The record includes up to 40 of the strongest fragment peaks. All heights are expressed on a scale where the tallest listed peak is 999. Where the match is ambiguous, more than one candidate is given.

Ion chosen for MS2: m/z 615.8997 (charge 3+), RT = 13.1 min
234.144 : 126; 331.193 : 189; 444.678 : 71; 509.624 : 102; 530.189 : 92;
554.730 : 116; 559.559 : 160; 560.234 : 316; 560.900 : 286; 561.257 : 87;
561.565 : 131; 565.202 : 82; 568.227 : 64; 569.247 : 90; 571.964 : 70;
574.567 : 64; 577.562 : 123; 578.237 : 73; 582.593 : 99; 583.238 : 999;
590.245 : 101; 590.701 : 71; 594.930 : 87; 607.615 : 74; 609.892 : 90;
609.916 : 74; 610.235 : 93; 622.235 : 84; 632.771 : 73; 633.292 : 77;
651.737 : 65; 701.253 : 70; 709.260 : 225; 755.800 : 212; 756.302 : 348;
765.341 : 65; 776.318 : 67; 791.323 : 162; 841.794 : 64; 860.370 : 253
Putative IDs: {"S[+79.9663]PASC[+57.0215]HEHPMADDPSK": "90%"}
Modified residues: phosphorylation on S1 and carbamidomethylation on C5; Elemental formula: C71H109N22O30PS2; Error: -4.7 ppm; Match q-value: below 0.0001; Neutral mass: 1844.677 Da; Residues whose order the peaks leave open: S4-H8, P9-A11, S15-K16
Fragment annotation:
234.144 : 126 y(2); 331.193 : 189 y(3); 444.678 : 71 b(8)-H3PO4++; 509.624 : 102 none; 530.189 : 92 int. PMADD;
554.730 : 116 y(10)-H2O++; 559.559 : 160 none; 560.234 : 316 y(15)+++; 560.900 : 286 none; 561.257 : 87 y(5);
561.565 : 131 none; 565.202 : 82 none; 568.227 : 64 none; 569.247 : 90 none; 571.964 : 70 none;
574.567 : 64 none; 577.562 : 123 none; 578.237 : 73 none; 582.593 : 99 none; 583.238 : 999 precursor-H3PO4+++;
590.245 : 101 none; 590.701 : 71 none; 594.930 : 87 none; 607.615 : 74 none; 609.892 : 90 precursor-H2O+++;
609.916 : 74 none; 610.235 : 93 precursor-NH3+++; 622.235 : 84 b(6)-H3PO4; 632.771 : 73 none; 633.292 : 77 none;
651.737 : 65 b(12)-H3PO4++; 701.253 : 70 none; 709.260 : 225 b(13)-H3PO4++; 755.800 : 212 y(13)++; 756.302 : 348 y(13)++ M+1;
765.341 : 65 none; 776.318 : 67 none; 791.323 : 162 y(14)++; 841.794 : 64 none; 860.370 : 253 y(8)

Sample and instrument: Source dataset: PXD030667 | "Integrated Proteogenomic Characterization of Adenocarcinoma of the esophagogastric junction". The sample was prepared from Homo sapiens. Digest: trypsin. Tandem mass spectra were obtained on autoflex.